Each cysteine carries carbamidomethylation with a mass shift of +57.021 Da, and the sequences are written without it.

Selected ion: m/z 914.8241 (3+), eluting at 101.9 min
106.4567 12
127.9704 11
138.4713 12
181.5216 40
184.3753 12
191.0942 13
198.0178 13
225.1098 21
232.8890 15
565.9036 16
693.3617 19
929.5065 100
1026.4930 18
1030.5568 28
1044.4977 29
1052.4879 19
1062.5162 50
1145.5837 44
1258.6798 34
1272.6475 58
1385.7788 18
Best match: LPVNSFTDSTPLIVIDTPSSVVQQGK
P(correct): 60%
Other contenders: none of these (40%)
Fragment matches: 929.51 -> y9+; 1030.56 -> y10+; 1044.50 -> b10-H2O+; 1062.52 -> b10+; 1145.58 -> y11+; 1258.68 -> y12+; 1272.65 -> b12+

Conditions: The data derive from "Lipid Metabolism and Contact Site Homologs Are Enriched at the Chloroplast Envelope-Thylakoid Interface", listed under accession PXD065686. The sample material stems from Lathyrus oleraceus. Sample conditions: material: chloroplast membrane fraction; extract: sucrose gradient membrane fraction, in-gel tryptic digest. Protease: trypsin. What were the spectra measured on? Orbitrap Eclipse.